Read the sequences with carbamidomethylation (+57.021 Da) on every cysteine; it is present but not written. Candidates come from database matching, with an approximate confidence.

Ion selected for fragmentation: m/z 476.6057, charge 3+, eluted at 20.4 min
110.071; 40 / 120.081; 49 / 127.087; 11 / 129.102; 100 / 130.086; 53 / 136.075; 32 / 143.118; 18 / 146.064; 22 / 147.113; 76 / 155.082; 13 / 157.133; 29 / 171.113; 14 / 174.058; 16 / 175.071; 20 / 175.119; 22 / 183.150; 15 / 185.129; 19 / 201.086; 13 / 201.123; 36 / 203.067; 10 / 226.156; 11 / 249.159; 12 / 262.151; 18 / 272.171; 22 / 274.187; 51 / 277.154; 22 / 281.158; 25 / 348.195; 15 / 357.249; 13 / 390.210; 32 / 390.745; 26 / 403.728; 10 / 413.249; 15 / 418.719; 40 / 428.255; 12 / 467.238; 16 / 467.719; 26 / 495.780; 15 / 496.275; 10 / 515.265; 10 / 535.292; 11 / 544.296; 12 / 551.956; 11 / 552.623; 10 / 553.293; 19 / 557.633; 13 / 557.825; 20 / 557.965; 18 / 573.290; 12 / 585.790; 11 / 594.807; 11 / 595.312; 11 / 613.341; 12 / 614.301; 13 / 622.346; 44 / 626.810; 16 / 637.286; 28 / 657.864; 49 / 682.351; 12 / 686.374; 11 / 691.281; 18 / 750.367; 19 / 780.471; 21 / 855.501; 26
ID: LAEIMNRKEPVK, strong
Modified residues: none; Theoretical neutral mass: 1426.7966 Da; Precursor mass error: -0.9 ppm; Bond coverage: 4 of 11; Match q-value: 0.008; Observed mass: 1426.795 Da; Order not fixed by the main ion series: I4-V11
Interpreted peaks: 129.102 y1-H2O, 130.086 y1-NH3, 147.113 y1, 157.133 a2, 185.129 b2, 557.825 y9²⁺, 613.341 y10-H2O²⁺, 622.346 y10²⁺, 657.864 y11²⁺

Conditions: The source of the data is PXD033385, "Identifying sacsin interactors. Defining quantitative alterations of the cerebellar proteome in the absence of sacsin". Organisms in this study: Homo sapiens and Mus musculus. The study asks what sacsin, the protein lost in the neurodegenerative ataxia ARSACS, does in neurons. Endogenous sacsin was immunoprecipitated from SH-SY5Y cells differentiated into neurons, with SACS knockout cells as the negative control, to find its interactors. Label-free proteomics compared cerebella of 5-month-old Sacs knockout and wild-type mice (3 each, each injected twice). The sample: strain: C57BL/6; material: cerebellum; genotype: wild type; extract: whole tissue lysate (8 M urea); method: Orbitrap Exploris 480. Digestion protease: trypsin. The method of fragmentation was HCD.